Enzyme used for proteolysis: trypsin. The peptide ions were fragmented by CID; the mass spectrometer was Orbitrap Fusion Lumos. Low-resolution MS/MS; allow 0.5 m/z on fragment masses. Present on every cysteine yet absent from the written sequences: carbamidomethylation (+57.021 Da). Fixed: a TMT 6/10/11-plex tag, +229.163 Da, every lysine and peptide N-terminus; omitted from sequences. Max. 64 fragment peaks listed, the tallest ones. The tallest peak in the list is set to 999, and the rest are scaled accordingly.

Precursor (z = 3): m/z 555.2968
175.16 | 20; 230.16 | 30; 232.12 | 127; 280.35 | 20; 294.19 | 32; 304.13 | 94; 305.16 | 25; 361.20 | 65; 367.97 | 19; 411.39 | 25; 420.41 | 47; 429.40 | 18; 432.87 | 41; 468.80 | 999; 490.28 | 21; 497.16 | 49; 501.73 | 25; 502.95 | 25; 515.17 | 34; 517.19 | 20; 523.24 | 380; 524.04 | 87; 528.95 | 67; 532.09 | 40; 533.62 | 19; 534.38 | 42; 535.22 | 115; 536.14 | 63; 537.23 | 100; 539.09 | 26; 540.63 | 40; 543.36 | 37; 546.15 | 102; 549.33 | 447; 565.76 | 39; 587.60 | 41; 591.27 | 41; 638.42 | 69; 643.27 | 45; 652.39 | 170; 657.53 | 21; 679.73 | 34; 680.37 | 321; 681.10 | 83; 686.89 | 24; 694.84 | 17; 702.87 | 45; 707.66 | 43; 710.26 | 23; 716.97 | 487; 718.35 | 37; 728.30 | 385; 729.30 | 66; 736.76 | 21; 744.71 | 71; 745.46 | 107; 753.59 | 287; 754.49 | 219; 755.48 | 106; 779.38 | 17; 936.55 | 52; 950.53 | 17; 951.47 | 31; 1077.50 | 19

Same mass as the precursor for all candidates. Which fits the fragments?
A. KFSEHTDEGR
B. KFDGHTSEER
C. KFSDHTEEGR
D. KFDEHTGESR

C, namely KFSDHTEEGR. b and y ions matched in the spectrum: 13 for A, 10 for B, 18 for C and 9 for D.

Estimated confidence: 99%
Matched peaks: 175.16 = y(1) +R, 232.12 = y(2) +G, 361.20 = y(3) +E, 490.28 = y(4) +E, 591.27 = y(5) +T, 728.30 = y(6) +H, 1077.50 = y(9) +FSD, 411.39 = b(3)²⁺ +KFS, 936.55 = b(4) +D, 468.80 = b(4)²⁺, 537.23 = b(5)²⁺ +H, 652.39 = b(7)²⁺ +TE, 716.97 = b(8)²⁺ +E, 745.46 = b(9)²⁺ +G, 549.33 = prec-H2O³⁺, 729.30 = y(6) 13C